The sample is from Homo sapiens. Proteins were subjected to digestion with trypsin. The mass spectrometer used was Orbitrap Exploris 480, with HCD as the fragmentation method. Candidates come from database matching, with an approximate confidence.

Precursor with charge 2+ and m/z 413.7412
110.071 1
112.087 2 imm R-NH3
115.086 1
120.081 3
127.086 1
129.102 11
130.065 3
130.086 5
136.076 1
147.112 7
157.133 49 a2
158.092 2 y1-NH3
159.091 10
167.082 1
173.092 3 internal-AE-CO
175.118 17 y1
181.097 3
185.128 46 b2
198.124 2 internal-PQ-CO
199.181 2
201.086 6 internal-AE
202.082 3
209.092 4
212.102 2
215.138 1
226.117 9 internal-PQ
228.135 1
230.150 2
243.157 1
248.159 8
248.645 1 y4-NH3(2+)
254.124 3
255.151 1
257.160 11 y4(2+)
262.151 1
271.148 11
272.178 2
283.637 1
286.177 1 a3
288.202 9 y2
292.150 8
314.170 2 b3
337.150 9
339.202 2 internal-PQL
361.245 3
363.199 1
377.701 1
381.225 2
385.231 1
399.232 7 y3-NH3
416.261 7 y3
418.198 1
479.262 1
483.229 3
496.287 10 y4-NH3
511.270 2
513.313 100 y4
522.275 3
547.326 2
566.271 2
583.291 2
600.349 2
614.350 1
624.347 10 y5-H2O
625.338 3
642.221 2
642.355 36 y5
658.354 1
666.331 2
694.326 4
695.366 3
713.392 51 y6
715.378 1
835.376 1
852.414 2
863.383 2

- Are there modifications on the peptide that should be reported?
  The answer is no.

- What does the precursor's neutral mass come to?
  Taking the proton mass 1.00728 off the m/z and then multiplying by 2 gives 825.468 Da.

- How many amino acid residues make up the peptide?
  It contains 7 residues.

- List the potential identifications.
  1. LAEPQLR, confident, 99%

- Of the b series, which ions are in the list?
  b2 and b3.

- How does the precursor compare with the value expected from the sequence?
  Compared with the calculated m/z (413.7427), the error amounts to -3.6 ppm.